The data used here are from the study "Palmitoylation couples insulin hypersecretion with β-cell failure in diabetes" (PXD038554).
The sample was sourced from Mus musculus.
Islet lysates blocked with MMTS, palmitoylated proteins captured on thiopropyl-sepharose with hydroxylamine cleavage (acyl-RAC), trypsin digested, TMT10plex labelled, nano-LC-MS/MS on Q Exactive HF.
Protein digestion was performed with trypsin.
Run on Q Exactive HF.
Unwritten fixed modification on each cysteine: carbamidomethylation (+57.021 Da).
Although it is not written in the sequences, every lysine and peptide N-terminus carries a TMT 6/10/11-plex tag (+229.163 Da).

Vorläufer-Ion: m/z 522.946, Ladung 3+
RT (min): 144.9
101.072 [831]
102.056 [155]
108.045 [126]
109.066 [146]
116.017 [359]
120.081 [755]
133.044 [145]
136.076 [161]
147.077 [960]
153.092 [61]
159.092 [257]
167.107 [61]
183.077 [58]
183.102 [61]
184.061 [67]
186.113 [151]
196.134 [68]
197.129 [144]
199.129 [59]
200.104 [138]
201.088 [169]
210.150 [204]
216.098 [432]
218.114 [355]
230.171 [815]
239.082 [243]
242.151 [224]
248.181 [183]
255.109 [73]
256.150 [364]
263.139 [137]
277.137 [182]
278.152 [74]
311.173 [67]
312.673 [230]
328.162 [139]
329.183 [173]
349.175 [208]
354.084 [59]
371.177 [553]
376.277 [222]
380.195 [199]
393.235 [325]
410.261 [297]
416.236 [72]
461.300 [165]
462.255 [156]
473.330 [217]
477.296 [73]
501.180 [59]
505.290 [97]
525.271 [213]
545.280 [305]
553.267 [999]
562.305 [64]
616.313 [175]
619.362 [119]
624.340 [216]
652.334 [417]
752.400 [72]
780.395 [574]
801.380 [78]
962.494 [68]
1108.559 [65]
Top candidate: YCVQLSQIQAQ
Chance of being right: 0.99
Elemental formula: C65[13C]4H112N17[15N]O21S; Share of listed intensity explained: 46%; Backbone bonds with an ion: 7 of 10; From protein: Keratin, type I cytoskeletal 10 (KRT10, P13645); Residues: 400-410; Measured neutral mass: 1565.816 Da; Order taken from the database: L5-Q7, I8-Q9
Explained peaks:
553.267	b2
147.077	y1
101.072	Imm-Q
230.171	tag ion
780.395	b4
652.334	b3
218.114	y2
393.235	b1
624.340	a3
525.271	a2
329.183	internal-QLS
201.088	y2-NH3
136.076	Imm-Y
133.044	Imm-C(cam)
328.162	y3-H2O
200.104	y2-H2O
752.400	a4
962.494	b6-H2O
311.173	internal-QLS-H2O
1108.559	b7